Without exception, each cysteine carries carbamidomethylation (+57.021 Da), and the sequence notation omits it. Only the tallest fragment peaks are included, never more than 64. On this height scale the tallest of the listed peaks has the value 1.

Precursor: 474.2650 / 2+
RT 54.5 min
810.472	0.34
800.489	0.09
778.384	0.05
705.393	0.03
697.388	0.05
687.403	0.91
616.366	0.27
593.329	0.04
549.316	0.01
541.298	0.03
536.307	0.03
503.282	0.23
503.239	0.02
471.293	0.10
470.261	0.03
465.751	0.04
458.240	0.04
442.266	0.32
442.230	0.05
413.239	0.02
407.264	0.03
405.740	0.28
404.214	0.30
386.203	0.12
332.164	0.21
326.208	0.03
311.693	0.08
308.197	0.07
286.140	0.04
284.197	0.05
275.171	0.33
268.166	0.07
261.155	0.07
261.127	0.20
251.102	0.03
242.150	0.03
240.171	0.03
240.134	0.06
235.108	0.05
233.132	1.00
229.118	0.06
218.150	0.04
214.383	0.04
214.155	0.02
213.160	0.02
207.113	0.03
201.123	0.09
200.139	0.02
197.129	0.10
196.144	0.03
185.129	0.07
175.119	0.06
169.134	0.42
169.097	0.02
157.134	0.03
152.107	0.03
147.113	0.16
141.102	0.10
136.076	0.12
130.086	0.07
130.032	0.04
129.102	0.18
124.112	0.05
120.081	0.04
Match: M(+15.99)IALVEGAK
Conf.: high
Modified residues: oxidation on M1; Molecular formula: C41H74N10O13S; Error: -0.3 ppm; Order taken from the database: none
Ion assignments:
* 147.11 = y1
* 218.15 = y2
* 275.17 = y3
* 404.21 = y4
* 503.28 = y5
* 616.37 = y6
* 687.40 = y7
* 800.49 = y8
* 261.13 = b2
* 332.16 = b3
* 129.10 = y1-H2O
* 130.09 = y1-NH3
* 200.14 = y2-H2O
* 201.12 = y2-NH3
* 386.20 = y4-H2O
* 197.13 = b2-CH4SO
* 268.17 = b3-CH4SO
* 233.13 = a2
* 442.27 = parent-CH4SO++
* 465.75 = parent-NH3++
* 157.13 = internal-IA-CO
* 185.13 = internal-IA
* 213.16 = internal-LV
* 229.12 = internal-VE
* 284.20 = internal-ALV
* 286.14 = internal-VEG
* 413.24 = internal-ALVE

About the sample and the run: Enzyme: trypsin. Recorded on Q Exactive HF.